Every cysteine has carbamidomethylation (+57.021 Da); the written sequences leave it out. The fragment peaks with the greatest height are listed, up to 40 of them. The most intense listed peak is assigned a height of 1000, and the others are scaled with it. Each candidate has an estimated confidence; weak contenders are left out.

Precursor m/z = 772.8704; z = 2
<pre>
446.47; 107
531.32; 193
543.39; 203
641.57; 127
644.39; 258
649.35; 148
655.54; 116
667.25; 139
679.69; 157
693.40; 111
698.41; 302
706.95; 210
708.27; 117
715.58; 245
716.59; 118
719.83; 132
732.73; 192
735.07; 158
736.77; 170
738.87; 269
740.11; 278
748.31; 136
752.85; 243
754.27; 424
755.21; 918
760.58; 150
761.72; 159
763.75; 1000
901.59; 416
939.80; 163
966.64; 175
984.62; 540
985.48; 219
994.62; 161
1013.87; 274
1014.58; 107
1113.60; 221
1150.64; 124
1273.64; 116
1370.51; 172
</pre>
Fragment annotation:
* 531.32 = y4
* 644.39 = y5
* 984.62 = y8
* 446.47 = b5
* 901.59 = b9
* 1014.58 = b10
* 1113.60 = b11
* 1370.51 = b13
* 966.64 = y8-H2O
* 543.39 = b6-H2O
* 763.75 = prec-H2O++
* 985.48 = y8 isotope
Top candidate: AATDSDPGWLVEQR (firm, 99%)
Formula: C66H101N19O24; Mass error: -0.3 ppm; Backbone bonds with an ion: 6 of 13; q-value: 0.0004; From protein: Lysosomal Pro-X carboxypeptidase (KP509_09G057600, A0A8T2U1I5); Protein positions: 498-511; Precursor neutral mass: 1543.726 Da

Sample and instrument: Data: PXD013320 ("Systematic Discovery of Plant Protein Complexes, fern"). Sample species: Ceratopteris richardii. Sample details: run type: fraction series; material: frond extract; extract: native extract, size exclusion chromatography. Peptides were produced with trypsin as the protease. The data come from Orbitrap Fusion. Expect fragment mass errors of up to 0.5 m/z.